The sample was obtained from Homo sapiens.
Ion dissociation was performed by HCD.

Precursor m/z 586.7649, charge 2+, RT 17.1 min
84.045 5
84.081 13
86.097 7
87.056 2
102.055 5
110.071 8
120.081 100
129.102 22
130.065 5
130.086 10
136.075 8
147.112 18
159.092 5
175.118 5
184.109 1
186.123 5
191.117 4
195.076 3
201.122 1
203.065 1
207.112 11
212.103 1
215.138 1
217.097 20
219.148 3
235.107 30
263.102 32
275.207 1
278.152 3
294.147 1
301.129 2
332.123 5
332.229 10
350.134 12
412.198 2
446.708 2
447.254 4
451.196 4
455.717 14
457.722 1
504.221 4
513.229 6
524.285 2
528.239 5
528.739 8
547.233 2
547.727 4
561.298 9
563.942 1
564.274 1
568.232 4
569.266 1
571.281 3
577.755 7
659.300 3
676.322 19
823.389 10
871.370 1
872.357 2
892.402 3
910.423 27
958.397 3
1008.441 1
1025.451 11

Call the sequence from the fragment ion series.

The precursor m/z of 586.7649 at charge 2+ translates to a neutral mass of 1171.515 Da.

y ions: C-terminus first, starting mass water plus a proton (19.018):
y1 147.112: +128.094 = K
y2 275.207: +128.095 = K
y3 332.229: +57.022 = G
y4 447.254: +115.025 = D
y5 561.298: +114.044 = N
y6 676.322: +115.024 = D
y7 823.389: +147.067 = F
y8 910.423: +87.034 = S
y9 1025.451: +115.028 = D
Difference between MH+ and the last y ion: 147.07 = F

b ladder from the N-terminus, baseline proton = 1.007:
b2 263.102: +262.095 = perhaps D + F, or M + M (order unknown)
b3 350.134: +87.032 = S

Matched to FDSFDNDGKK, 1171.515 Da calc.

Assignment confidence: 0.99
Identified fragments: imm K-17 84.081; imm N 87.056; imm F 120.081; y1-18 129.102; y1-17 130.086; y1 147.112; internal GK 186.123; internal DS 203.065; a2 235.107; b2 263.102; y2 275.207; b3-18 332.123; y3 332.229; b3 350.134; y7^2+ 412.198; y8-18^2+ 446.708; y4 447.254; y8^2+ 455.717; y9-18^2+ 504.221; y9^2+ 513.229; y5 561.298; precursor-18^2+ 577.755; y6-17 659.300; y6 676.322; y7 823.389; y8 910.423; y9 1025.451